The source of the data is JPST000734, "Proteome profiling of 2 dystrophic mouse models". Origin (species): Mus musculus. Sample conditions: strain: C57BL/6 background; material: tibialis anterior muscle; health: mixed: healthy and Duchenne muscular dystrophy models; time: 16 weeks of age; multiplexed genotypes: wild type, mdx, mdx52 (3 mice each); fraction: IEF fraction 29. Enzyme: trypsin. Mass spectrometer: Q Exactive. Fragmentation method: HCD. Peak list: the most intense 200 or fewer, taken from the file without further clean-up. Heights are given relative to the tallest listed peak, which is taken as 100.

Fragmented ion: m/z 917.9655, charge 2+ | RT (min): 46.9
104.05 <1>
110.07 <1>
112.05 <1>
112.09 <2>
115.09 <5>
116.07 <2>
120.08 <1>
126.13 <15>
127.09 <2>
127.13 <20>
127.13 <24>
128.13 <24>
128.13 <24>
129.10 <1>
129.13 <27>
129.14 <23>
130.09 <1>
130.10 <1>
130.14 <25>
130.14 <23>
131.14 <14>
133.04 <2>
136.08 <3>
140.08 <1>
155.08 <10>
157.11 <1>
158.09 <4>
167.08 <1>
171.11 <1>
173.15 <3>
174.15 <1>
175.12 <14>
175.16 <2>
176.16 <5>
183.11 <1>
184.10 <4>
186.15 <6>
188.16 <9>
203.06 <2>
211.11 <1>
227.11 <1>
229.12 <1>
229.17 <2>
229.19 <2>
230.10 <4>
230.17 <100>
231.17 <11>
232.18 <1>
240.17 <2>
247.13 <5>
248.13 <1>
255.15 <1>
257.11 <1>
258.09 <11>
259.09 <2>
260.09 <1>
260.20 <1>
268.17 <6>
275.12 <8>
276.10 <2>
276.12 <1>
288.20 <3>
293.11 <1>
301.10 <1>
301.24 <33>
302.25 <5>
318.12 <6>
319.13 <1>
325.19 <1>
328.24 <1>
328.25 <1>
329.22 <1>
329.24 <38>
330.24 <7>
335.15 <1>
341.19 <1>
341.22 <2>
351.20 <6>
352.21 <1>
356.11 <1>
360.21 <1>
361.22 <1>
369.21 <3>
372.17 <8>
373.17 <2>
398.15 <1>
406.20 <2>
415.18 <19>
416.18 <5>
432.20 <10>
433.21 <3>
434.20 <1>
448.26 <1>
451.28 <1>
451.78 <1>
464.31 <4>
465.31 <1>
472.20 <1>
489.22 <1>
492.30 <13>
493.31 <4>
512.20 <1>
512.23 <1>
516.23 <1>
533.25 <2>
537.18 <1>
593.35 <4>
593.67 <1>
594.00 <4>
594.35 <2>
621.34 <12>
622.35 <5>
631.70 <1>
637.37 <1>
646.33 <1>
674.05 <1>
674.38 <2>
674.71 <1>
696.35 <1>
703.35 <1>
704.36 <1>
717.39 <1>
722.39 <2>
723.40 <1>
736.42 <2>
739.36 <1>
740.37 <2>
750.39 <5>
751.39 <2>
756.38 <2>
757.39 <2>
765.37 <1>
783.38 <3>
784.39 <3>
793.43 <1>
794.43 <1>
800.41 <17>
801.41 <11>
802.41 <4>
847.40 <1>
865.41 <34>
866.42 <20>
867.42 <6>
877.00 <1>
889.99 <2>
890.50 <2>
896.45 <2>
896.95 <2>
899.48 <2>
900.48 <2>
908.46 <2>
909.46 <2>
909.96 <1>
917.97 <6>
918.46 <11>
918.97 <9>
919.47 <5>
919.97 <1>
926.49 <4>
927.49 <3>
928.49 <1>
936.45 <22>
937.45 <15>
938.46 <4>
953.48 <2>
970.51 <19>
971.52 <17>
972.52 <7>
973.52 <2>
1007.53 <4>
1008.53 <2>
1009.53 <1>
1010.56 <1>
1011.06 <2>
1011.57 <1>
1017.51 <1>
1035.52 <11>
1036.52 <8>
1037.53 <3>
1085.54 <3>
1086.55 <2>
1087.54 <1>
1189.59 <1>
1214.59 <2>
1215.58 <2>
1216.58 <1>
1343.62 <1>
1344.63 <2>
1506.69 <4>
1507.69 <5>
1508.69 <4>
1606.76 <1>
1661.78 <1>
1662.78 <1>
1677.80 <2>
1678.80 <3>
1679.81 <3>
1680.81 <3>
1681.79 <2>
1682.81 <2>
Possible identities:
- [TMT6plex]-VYEEDAVPGLTPC[Carbamidomethyl]R (99%)
Elemental formula: C77[13C]4H128N19[15N]O26S | Backbone bonds with an ion: 13 of 13 | Source protein: Cytochrome b-c1 complex subunit 1, mitochondrial (Uqcrc1, Q9CZ13) | Location: 256-269 | Organism: Mus musculus | Observed mass: 1833.916 Da | Order not fixed by the main ion series: none
Fragment ions: 112.09 [immonium R-NH3], 126.13 [reporter], 127.09 [int. PG-CO], 127.13 [reporter], 127.13 [reporter], 128.13 [reporter], 128.13 [reporter], 129.13 [reporter], 129.14 [reporter], 130.14 [reporter], 130.14 [reporter], 131.14 [reporter], 133.04 [immonium C(cam)], 136.08 [immonium Y], 155.08 [int. PG], 157.11 [y1-H2O], 158.09 [y1-NH3], 171.11 [int. AV], 175.12 [y1], 230.10 [int. PC[Carbamidomethyl]-CO], 230.17 [whole tag], 231.17 [whole tag isotope], 232.18 [whole tag 2nd isotope], 258.09 [int. PC[Carbamidomethyl]], 259.09 [int. EE], 268.17 [int. AVP], 293.11 [int. YE], 301.24 [a1], 302.25 [a1 isotope], 318.12 [y2-NH3], 319.13 [y2-NH3 isotope], 325.19 [int. AVPG], 329.24 [b1], 330.24 [b1 isotope], 335.15 [y2], 369.21 [int. PGLT], 415.18 [y3-NH3], 416.18 [y3-NH3 isotope], 432.20 [y3], 433.21 [y3 isotope], 464.31 [a2], 465.31 [a2 isotope], 492.30 [b2], 493.31 [b2 isotope], 516.23 [y4-NH3], 533.25 [y4], 537.18 [int. YEED], 593.35 [a3], 594.35 [a3 isotope], 621.34 [b3], 622.35 [b3 isotope], 646.33 [y5], 703.35 [y6], 704.36 [y6 isotope], 722.39 [a4], 723.40 [a4 isotope], 750.39 [b4], 751.39 [b4 isotope], 783.38 [y7-NH3], 784.39 [y7-NH3 isotope], 800.41 [y7], 801.41 [y7 isotope], 802.41 [y7 2nd isotope], 847.40 [b5-H2O], 865.41 [b5], 866.42 [b5 isotope], 867.42 [b5 2nd isotope], 899.48 [y8], 900.48 [y8 isotope], 908.46 [a6], 917.97 [p++], 918.46 [p++ isotope], 918.97 [p++ 2nd isotope], 919.47 [p++ 3rd isotope], 936.45 [b6], 937.45 [b6 isotope], 938.46 [b6 2nd isotope], 970.51 [y9], 971.52 [y9 isotope], 972.52 [y9 2nd isotope], 973.52 [y9 3rd isotope], 1007.53 [a7], 1008.53 [a7 isotope], 1009.53 [a7 2nd isotope], 1017.51 [b7-H2O], 1035.52 [b7], 1036.52 [b7 isotope], 1037.53 [b7 2nd isotope], 1085.54 [y10], 1086.55 [y10 isotope], 1087.54 [y10 2nd isotope], 1189.59 [b9], 1214.59 [y11], 1215.58 [y11 isotope], 1216.58 [y11 2nd isotope], 1343.62 [y12], 1344.63 [y12 isotope], 1506.69 [y13], 1507.69 [y13 isotope], 1508.69 [y13 2nd isotope]